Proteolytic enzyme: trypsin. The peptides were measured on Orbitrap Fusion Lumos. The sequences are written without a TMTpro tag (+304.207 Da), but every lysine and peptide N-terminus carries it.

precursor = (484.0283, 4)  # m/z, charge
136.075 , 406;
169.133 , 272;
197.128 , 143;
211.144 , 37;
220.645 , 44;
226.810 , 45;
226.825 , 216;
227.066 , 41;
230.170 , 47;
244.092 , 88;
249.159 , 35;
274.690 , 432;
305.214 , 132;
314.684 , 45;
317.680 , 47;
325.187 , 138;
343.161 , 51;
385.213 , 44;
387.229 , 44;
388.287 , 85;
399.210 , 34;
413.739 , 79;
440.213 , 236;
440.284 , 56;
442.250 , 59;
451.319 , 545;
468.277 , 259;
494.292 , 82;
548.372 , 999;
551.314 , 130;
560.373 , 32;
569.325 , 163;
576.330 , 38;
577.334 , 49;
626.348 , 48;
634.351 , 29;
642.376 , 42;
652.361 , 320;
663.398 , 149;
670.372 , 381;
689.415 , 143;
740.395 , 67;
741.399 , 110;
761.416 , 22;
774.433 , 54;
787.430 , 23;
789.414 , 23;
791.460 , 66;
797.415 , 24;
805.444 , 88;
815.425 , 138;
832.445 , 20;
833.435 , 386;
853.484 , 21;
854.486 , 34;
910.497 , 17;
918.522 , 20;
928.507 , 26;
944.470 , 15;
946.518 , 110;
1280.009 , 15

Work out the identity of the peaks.
y2 548.37, y1 451.32, y2²⁺ 274.69, imm(Y) 136.08, b4 833.44, b3 670.37, b3-H2O 652.36, int PV-CO 169.13, b1 468.28, int PVQD 440.21, b2 569.33, y3 663.40, int PV 197.13, int PVQ 325.19, b4-H2O 815.43, whole tag 305.21, b2-H2O 551.31, b5 946.52, int QD 244.09, a4 805.44, y6²⁺ 494.29, y4 791.46, a1 440.28, y4-NH3 774.43, int VQD 343.16, y4-H2O²⁺ 387.23, a3 642.38, int IP 211.14, b5-H2O 928.51, a5 918.52

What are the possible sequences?
YTTYIPVQDPK [99%]

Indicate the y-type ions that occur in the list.
y1, y2, y3, y4 and y6.

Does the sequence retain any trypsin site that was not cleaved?
Missed cleavages: none.

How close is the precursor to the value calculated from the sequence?
The m/z calculates to 484.0286, so the error is -0.7 ppm.

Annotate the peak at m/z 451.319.
That peak, m/z 451.319, is y1: the last residue (K), charge 1+.